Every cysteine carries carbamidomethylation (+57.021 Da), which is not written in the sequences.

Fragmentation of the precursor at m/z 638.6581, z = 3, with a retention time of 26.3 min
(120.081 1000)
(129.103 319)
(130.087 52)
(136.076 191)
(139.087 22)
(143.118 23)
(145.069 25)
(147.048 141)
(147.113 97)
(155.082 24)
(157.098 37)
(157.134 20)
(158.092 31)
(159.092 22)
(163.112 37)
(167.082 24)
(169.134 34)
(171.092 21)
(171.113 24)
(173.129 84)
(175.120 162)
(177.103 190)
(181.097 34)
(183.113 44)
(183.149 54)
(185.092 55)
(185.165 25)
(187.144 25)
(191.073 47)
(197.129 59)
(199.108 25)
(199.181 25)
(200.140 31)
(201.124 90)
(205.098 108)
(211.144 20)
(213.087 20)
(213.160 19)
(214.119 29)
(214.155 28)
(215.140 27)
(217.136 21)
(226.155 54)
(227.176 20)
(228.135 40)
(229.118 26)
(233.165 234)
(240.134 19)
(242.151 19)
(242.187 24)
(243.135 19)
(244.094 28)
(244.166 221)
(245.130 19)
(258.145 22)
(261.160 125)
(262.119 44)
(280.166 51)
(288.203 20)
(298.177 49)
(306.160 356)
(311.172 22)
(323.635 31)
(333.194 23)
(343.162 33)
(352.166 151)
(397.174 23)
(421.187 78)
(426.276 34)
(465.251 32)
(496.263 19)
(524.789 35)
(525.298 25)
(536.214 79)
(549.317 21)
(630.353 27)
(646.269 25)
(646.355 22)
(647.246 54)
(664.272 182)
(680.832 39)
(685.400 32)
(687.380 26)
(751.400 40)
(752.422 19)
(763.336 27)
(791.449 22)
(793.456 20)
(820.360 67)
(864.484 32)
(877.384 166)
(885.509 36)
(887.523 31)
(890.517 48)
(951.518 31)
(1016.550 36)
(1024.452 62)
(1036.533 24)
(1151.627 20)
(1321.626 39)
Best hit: GFFIKPTVFGGVQDDMR
Conf.: 99%
Chemical formula: C88H132N22O24S | Monoisotopic mass: 1912.9506 Da | Error: +1.0 ppm | Explained intensity: 67% | Bonds covered: 14 of 16 | Protein match: Aldehyde dehydrogenase X, mitochondrial (ALDH1B1, P30837) | Species: Homo sapiens | Order not fixed by the main ion series: G1-F2, P6-T7
Identified fragments: {"immonium F": 120.081, "internal GV-CO": 129.103, "y2-NH3^2+": 145.069, "internal GV": 157.098, "y1-NH3": 158.092, "internal PT-CO": 171.113, "internal TV-CO": 173.129, "y1": 175.120, "a2": 177.103, "internal PT-H2O": 181.097, "internal TV-H2O": 183.113, "internal PT": 199.108, "internal VQ-CO": 200.140, "internal TV": 201.124, "b2": 205.098, "internal GGV": 214.119, "internal KP": 226.155, "internal VQ": 228.135, "internal FI-CO": 233.165, "internal IK": 242.187, "internal QD": 244.094, "internal FI": 261.160, "internal FGG": 262.119, "internal PTV-H2O": 280.166, "internal PTV": 298.177, "y2": 306.160, "y5-H2O^2+": 323.635, "internal VQD": 343.162, "b3": 352.166, "y3": 421.187, "b4": 465.251, "y4": 536.214, "y5-H2O": 646.269, "y5-NH3": 647.246, "y5": 664.272, "y6": 763.336, "b7": 791.449, "y7": 820.360, "y8": 877.384, "b8": 890.517, "y9": 1024.452, "b11": 1151.627, "y12": 1321.626}

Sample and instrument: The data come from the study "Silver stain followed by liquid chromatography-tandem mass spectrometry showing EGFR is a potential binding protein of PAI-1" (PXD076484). In terms of species, the sample is from Homo sapiens. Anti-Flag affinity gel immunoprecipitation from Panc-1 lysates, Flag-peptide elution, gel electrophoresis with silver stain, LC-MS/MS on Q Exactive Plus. Sample conditions: strain: Panc-1; material: pancreatic ductal adenocarcinoma cells; treatment: pull-down with bait Flag-PAI-1; extract: anti-Flag immunoprecipitate. The digestion used trypsin. Instrument: Q Exactive Plus; fragmentation: HCD.